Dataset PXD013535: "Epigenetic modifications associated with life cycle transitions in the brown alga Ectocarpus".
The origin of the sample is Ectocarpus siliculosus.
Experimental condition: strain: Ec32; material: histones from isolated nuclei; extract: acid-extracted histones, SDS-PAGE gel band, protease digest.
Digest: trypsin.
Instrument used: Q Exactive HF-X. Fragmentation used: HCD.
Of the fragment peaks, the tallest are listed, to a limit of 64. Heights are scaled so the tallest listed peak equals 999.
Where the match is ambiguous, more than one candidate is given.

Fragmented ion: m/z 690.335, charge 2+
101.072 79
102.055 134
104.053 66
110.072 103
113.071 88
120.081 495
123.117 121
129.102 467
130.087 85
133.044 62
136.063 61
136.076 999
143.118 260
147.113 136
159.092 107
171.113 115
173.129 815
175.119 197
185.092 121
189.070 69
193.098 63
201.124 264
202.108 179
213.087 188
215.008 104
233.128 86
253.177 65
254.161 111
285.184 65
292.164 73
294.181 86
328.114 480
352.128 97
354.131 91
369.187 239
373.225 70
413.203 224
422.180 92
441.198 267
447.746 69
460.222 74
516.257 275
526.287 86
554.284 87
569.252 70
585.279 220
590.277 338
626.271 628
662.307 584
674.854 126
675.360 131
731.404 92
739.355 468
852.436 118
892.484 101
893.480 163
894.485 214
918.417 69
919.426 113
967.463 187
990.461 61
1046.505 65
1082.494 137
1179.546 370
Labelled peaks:
ion	m/z
y1+	175.119
y3+	422.180
y4+	569.252
y5+	626.271
y6+	739.355
y7+	852.436
y8+	967.463
y9+	1082.494
y10+	1179.546
y10++	590.277
b2+	201.124
b4+	413.203
a2+	173.129
int. PDD	328.114
int. PDDI	441.198
int. PDDIL	554.284
F immonium	120.081
C(cam) immonium	133.044
Likeliest peptide: TVPDDILGFSC[Carbamidomethyl]R
P(correct): 99%
Modifications: carbamidomethylation on C11
Elemental formula: C59H94N16O20S
Theoretical neutral mass: 1378.6551 Da
Explained intensity: 43%
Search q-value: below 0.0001
Source protein: Small ribosomal subunit protein mS35 mitochondrial conserved domain-containing protein (Esi_0248_0022, D7FTB0)
Location: 10-21
Protein's organism: Ectocarpus siliculosus
Measured neutral mass: 1378.655 Da
Residues whose order the peaks leave open: T1-V2, S10-C11